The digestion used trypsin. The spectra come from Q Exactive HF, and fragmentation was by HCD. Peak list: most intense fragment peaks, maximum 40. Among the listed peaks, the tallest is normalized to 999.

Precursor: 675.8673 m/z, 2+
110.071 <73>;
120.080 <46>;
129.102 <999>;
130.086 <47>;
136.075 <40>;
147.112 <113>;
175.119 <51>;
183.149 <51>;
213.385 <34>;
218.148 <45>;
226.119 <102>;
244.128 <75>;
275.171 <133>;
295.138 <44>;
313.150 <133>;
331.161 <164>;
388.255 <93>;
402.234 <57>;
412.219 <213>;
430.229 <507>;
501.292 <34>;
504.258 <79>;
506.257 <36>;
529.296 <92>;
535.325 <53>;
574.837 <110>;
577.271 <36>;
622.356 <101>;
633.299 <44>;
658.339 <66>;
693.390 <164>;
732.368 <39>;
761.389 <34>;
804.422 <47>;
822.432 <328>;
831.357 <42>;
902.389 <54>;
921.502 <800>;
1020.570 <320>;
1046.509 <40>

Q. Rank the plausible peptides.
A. SDKVVEASFLGAK
How sure: 99%

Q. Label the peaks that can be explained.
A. y1 (147.112) | y2 (218.148) | y3 (275.171) | y4 (388.255) | y5 (535.325) | y6 (622.356) | y7 (693.390) | y8 (822.432) | y9 (921.502) | y10 (1020.570) | y11(2+) (574.837) | b3 (331.161) | b4 (430.229) | b5 (529.296) | b6 (658.339) | y1-18 (129.102) | y1-17 (130.086) | y8-18 (804.422) | b3-18 (313.150) | b4-18 (412.219) | a4 (402.234) | DK internal (244.128) | F immonium (120.080)

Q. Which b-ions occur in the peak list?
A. b3, b4, b5 and b6.